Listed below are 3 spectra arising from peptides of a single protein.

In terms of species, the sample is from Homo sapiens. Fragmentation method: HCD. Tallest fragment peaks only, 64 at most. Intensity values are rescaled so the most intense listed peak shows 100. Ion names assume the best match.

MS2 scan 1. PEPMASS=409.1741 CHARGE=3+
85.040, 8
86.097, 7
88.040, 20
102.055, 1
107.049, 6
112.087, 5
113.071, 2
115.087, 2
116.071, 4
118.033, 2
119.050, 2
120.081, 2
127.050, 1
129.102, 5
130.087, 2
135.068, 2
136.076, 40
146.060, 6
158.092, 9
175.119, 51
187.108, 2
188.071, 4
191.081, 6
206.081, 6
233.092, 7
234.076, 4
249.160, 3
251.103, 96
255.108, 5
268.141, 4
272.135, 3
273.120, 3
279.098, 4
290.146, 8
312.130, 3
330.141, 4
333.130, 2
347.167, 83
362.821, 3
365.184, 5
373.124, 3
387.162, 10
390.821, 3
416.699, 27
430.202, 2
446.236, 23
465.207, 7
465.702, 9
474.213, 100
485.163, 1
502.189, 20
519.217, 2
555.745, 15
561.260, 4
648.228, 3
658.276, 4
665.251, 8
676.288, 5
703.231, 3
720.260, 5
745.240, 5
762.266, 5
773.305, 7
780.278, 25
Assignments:
175.119,y1 +R
290.146,y2 +D
347.167,y3 +G
446.236,y4 +V
561.260,y5 +D
676.288,y6 +D
416.699,y7^2 +R
474.213,y8^2 +D
555.745,y9^2 +Y
279.098,b2 +DY
665.251,b5 +DRD
333.130,b5^2
780.278,b6 +D
158.092,y1-17
272.135,y2-18
273.120,y2-17
330.141,y3-17
658.276,y6-18
465.207,y8-18^2
465.702,y8-17^2
648.228,b5-17
762.266,b6-18
88.040,a1
251.103,a2
387.162,int(DRD)
502.189,int(DRDD)
112.087,R-17 immonium
136.076,Y immonium
Peptide candidates:
1) DYDRDDVGDR | 99%

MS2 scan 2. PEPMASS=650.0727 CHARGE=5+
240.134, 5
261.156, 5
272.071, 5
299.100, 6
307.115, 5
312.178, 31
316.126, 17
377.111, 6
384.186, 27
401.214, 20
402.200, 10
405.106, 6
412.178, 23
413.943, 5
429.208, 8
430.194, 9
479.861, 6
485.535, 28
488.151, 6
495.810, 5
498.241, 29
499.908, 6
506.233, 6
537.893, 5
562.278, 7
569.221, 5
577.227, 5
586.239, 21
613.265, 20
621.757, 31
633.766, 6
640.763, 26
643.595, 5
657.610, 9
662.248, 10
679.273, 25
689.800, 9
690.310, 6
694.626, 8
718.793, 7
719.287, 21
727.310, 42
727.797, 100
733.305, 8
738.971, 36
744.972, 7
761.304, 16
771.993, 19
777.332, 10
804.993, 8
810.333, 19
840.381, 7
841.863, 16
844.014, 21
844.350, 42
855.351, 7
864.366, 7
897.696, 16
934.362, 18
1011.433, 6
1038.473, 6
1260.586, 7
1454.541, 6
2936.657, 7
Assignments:
312.178,y2 +HR
498.241,y4 +GE
613.265,y5 +N(deam)
864.366,y7 +NH
1011.433,y8 +F
586.239,y9^2 +C(cam)
621.757,y10^2 +A
679.273,y11^2 +D
727.797,y12^2 +P
485.535,y12^3
777.332,y13^2 +V
841.863,y14^2 +E
657.610,y16^3 +C(cam)K
738.971,y18^3 +DE
771.993,y19^3 +V
810.333,y20^3 +D
844.014,y21^3 +T
316.126,b4
429.208,b5 +I
733.305,y6-17
577.227,y9-18^2
718.793,y12-18^2
719.287,y12-17^2
299.100,b4-17
412.178,b5-17
401.214,a5
377.111,int(C(cam)TD)
405.106,int(DEC(cam))
844.350,y21^3 isotope
Peptide candidates:
1) SGNGIQC(cam)TDVDEC(cam)KEVPDAC(cam)FNHN(deam)GEHR | 98%

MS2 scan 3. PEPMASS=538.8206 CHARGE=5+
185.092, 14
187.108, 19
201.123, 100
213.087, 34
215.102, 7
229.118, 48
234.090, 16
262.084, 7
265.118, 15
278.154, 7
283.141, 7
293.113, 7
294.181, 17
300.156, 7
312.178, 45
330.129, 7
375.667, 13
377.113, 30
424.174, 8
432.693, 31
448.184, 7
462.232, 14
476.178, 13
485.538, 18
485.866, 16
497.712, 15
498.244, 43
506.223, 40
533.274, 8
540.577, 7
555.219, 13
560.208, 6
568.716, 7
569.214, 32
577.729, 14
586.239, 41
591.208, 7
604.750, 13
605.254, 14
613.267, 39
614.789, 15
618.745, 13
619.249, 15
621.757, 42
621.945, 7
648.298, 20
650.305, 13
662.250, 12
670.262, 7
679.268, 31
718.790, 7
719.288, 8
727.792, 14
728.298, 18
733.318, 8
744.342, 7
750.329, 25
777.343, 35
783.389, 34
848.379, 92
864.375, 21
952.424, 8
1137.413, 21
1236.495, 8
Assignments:
312.178,y2 +HR
498.244,y4 +GE
613.267,y5 +N(deam)
750.329,y6 +H
375.667,y6^2
864.375,y7 +N
432.693,y7^2
506.223,y8^2 +F
586.239,y9^2 +C(cam)
621.757,y10^2 +A
679.268,y11^2 +D
727.792,y12^2 +P
485.538,y12^3
777.343,y13^2 +V
262.084,b2 +C(cam)T
377.113,b3 +D
476.178,b4 +V
591.208,b5 +D
1137.413,b9
569.214,b9^2
1236.495,b10 +V
618.745,b10^2
424.174,y7-17^2
497.712,y8-17^2
577.729,y9-17^2
670.262,y11-18^2
718.790,y12-18^2
719.288,y12-17^2
560.208,b9-18^2
234.090,a2
448.184,a4
185.092,int(PD-28)
187.108,int(DV-28)
201.123,int(EV-28)
213.087,int(PD)
215.102,int(DV)
229.118,int(EV)
330.129,int(DVD)
619.249,b10^2 isotope
728.298,y12^2 isotope
Peptide candidates:
1) C(cam)TDVDEC(cam)KEVPDAC(cam)FNHN(deam)GEHR | 99%

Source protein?
Thrombospondin-1 (THBS1, P07996).

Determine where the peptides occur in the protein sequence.
SGNGIQCTDVDECKEVPDACFNHNGEHR (580-607), CTDVDECKEVPDACFNHNGEHR (586-607), DYDRDDVGDR (764-773).

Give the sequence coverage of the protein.
38 of 1170 amino acid residues (3%).